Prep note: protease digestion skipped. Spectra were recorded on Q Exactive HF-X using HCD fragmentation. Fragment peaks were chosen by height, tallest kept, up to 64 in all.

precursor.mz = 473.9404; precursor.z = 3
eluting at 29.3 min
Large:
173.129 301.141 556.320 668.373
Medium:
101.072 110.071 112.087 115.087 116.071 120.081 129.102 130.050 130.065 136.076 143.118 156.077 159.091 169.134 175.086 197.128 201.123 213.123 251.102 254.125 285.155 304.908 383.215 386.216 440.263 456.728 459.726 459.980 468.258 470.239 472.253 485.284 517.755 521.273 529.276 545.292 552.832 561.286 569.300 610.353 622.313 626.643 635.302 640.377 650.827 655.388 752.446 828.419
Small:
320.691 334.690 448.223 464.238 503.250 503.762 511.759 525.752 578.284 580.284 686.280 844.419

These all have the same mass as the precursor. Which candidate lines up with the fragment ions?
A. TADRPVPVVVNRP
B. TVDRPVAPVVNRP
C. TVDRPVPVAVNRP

C = TVDRPVPVAVNRP. b and y ion matches: 3 for A, 12 for B and 15 for C.

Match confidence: confident, 99%
Peak assignments: y5 at 556.320, b6 at 668.373, a2 at 173.129, a6 at 640.377, internal-PV-CO at 169.134, y6 at 655.388, y7 at 752.446, y11 2+ at 610.353, y4 at 485.284, y1 at 116.071, y3 at 386.216, b4 at 472.253, b7 2+ at 383.215, b2 at 201.123, imm. R-NH3 at 112.087, internal-PV at 197.128, y10 2+ at 552.832, b5 2+ at 285.155, b5 at 569.300, precursor-NH3 3+ at 468.258, b6 2+ at 334.690